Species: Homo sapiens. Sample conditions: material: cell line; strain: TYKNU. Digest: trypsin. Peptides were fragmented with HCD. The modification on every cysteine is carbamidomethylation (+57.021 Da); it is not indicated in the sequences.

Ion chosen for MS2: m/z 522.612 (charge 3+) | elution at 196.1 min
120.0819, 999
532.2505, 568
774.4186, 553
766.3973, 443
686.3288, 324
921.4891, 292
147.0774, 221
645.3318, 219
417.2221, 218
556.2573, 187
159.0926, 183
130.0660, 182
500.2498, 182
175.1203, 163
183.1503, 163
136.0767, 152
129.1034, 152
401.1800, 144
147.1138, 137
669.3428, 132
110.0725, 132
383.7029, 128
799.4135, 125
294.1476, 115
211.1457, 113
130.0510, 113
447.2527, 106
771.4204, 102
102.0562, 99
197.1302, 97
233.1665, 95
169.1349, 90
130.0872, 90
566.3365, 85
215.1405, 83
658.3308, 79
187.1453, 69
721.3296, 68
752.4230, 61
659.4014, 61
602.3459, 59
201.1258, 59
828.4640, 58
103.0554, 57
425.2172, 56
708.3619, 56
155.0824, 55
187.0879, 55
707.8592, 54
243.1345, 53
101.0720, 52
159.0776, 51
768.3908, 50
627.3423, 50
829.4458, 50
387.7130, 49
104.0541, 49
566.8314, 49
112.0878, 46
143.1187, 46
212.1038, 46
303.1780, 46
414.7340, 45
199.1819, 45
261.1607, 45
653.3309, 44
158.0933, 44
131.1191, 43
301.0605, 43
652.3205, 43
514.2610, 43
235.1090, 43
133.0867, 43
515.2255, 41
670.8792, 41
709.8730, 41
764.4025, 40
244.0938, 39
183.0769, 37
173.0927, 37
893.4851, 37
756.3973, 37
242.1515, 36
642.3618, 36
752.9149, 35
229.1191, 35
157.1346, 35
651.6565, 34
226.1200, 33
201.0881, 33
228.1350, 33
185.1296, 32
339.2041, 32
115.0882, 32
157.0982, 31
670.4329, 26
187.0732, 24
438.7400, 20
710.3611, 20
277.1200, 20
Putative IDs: {"FLRLEDFLDNQR": "confident"}
Elemental formula: C70H108N20O21; Calculated monoisotopic mass: 1564.7998 Da; Explained intensity: 37%; Cleavages seen: 8 of 11; Species: Homo sapiens; Observed mass: 1564.814 Da
Labelled peaks: {"175.12": "y_1", "303.18": "y_2", "417.22": "y_3", "532.25": "y_4", "645.33": "y_5", "653.33": "y_10++", "709.87": "y_11++", "261.16": "b_2", "774.42": "b_6", "387.71": "b_6++", "921.49": "b_7", "158.09": "y_1-NH3", "515.23": "y_4-NH3", "642.36": "b_5-NH3", "756.40": "b_6-H2O", "233.17": "a_2", "514.26": "internal RLED", "101.07": "imm. Q", "102.06": "imm. E", "112.09": "imm. R-NH3", "120.08": "imm. F"}